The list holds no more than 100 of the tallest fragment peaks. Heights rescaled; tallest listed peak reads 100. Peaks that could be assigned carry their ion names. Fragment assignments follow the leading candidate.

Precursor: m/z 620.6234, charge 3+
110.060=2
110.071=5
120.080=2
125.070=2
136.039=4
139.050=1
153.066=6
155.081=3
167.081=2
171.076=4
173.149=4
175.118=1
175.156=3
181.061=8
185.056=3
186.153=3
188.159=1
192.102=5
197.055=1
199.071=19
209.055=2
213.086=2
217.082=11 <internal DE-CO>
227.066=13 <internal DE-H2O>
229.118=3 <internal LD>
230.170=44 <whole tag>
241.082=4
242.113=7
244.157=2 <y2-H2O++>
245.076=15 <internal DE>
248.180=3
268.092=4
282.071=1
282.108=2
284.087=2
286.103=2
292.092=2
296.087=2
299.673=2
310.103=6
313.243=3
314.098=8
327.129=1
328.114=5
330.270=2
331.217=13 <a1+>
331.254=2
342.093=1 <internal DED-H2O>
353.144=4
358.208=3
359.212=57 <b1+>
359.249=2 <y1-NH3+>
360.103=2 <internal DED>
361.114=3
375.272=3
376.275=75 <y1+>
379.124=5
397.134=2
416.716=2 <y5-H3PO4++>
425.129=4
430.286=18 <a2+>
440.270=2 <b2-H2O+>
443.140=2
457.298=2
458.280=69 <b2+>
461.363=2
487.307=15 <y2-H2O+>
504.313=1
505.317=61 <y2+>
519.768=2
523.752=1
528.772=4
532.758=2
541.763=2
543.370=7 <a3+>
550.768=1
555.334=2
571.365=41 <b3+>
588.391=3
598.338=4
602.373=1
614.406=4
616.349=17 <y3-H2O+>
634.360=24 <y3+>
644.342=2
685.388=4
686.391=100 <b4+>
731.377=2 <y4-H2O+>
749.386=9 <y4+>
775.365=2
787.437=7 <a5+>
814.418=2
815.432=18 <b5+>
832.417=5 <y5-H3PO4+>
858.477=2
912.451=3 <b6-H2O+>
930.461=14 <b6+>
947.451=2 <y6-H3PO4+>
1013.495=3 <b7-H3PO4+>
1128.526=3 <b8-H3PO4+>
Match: [TMT6plex]-EVLDEDT[Phospho]DEEK[TMT6plex] [very high]
Chemical formula: C69[13C]8H125N14[15N]2O34P; Mass error: -0.4 ppm; Explained intensity: 76%; Bond coverage: 10 of 10; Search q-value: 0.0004; Species: Homo sapiens; Order not shown by the fragments: none

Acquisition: The sample was prepared from Homo sapiens. Phosphoproteomics of three human biliary tract cancer cell lines treated briefly with the LAT1 inhibitor JPH203 versus untreated controls. Cells were treated for 15 or 30 minutes to find immediate phosphorylation signaling changes. Protease: trypsin. Acquired on Q Exactive.